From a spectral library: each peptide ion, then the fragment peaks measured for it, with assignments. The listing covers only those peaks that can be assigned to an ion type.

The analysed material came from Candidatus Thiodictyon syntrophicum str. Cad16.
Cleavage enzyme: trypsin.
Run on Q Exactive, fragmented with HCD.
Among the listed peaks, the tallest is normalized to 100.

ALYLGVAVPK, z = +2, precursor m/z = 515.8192
mz: 129.102, int: 6 [y1-18]
mz: 136.076, int: 100 [imm Y]
mz: 147.113, int: 4 [y1]
mz: 157.133, int: 57 [a2]
mz: 185.128, int: 25 [b2]
mz: 197.129, int: 3 [int(VP)]
mz: 226.155, int: 8 [y2-18]
mz: 228.134, int: 16 [int(GVA)]
mz: 244.165, int: 90 [y2]
mz: 249.160, int: 37 [int(LY-28)]
mz: 270.180, int: 5 [int(LGV)]
mz: 277.154, int: 16 [int(LY)]
mz: 327.202, int: 6 [int(GVAV)]
mz: 341.217, int: 16 [int(LGVA)]
mz: 343.234, int: 6 [y3]
mz: 348.191, int: 23 [b3]
mz: 414.271, int: 8 [y4]
mz: 570.359, int: 56 [y6]
mz: 683.442, int: 31 [y7]
mz: 846.509, int: 21 [y8]
Match probability: 99%